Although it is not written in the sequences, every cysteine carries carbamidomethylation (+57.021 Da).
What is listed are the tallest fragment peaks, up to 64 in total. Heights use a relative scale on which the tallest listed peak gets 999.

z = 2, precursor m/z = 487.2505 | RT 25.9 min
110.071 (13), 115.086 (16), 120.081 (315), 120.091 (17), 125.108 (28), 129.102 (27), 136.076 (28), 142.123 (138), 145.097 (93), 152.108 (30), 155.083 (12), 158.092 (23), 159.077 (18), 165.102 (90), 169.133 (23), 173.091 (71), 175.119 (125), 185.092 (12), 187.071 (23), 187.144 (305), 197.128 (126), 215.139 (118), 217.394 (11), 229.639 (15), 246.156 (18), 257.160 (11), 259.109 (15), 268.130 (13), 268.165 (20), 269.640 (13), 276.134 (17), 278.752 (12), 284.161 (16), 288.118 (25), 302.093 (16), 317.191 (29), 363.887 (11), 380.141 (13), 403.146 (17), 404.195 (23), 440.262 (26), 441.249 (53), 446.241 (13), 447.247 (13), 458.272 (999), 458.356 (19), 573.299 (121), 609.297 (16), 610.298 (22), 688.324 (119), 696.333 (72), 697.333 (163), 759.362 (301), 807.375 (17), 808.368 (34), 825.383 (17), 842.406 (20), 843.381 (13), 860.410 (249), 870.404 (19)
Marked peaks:
mz,ion
458.272,y4
187.144,a2
759.362,y7
860.410,y8
197.128,b2-H2O
175.119,y1
573.299,y5
688.324,y6
215.139,b2
145.097,internal-TA-CO
173.091,internal-TA
441.249,y4-NH3
440.262,y4-H2O
288.118,internal-TAD
158.092,y1-NH3
187.071,internal-AD
842.406,y8-H2O
268.165,b3-H2O
159.077,internal-AD-CO
403.146,internal-TADD
284.161,internal-PSV
229.639,y4(2+)
843.381,y8-NH3
185.092,internal-PS
155.083,internal-TA-H2O
257.160,y2-NH3
Putative peptide: ITADDPSVR, probability 99%
Formula: C40H68N12O16
Monoisotopic mass: 972.4876 Da
Explained intensity: 69%
Backbone bonds with an ion: 6 of 8
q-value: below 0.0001
Protein match: Enzyme required for production of the extracellular factor (EF) 3-hydroxypalmitic acid methyl ester (3-OH PAME) (phcB, Q1LJ51)

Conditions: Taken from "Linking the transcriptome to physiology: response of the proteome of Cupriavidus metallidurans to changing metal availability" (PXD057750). The sample originates from Cupriavidus metallidurans CH34. Conditions of this sample: medium: Tris-buffered mineral salt medium with sodium gluconate. Proteins were subjected to digestion with trypsin. Precursors were fragmented using HCD; instrument: Orbitrap Exploris 480.